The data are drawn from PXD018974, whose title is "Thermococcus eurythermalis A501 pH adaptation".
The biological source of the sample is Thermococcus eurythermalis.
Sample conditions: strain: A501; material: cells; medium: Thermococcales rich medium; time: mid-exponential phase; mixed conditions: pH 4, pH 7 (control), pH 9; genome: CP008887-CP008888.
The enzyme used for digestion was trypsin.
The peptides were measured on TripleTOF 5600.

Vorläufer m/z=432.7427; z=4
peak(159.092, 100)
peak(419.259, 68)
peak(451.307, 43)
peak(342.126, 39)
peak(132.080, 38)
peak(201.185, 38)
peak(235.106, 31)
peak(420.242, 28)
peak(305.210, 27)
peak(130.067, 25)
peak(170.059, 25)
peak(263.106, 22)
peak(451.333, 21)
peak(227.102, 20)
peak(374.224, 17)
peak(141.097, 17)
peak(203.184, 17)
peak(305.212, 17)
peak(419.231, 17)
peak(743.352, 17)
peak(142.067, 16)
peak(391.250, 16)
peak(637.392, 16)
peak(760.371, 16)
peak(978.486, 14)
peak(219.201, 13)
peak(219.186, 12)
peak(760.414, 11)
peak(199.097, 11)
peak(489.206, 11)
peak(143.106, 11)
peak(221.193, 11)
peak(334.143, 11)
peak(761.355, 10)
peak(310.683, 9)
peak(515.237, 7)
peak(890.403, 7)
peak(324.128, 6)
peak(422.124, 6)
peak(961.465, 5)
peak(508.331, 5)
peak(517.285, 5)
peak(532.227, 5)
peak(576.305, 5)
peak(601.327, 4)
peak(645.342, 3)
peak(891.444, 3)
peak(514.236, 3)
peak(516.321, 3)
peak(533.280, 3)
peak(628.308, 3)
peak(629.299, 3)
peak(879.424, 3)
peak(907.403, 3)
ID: [iTRAQ8plex]-NPEDFALWK[iTRAQ8plex]
How sure: 99%
Modified residues: an iTRAQ 8-plex tag on the N-terminus and an iTRAQ 8-plex tag on K9
Formula: C67[13C]14H122N18[15N]2O21
Monoisotopic mass: 1726.9504 Da
Bond coverage: 8 of 8
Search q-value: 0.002
Taxon: Thermococcus eurythermalis
Measured neutral mass: 1726.942 Da
Peak identities: immonium W (159.092); cleaved tag (305.210); y2-NH3(2+) (310.683); internal-PED (342.126); a1 (391.250); b1 (419.259); y1 (451.307); b2 (516.321); y6-H2O(2+) (533.280); b3-NH3 (628.308); y2 (637.392); b3 (645.342); b4-NH3 (743.352); b4 (760.371); b5-NH3 (890.403); b5 (907.403); b6-NH3 (961.465); b6 (978.486)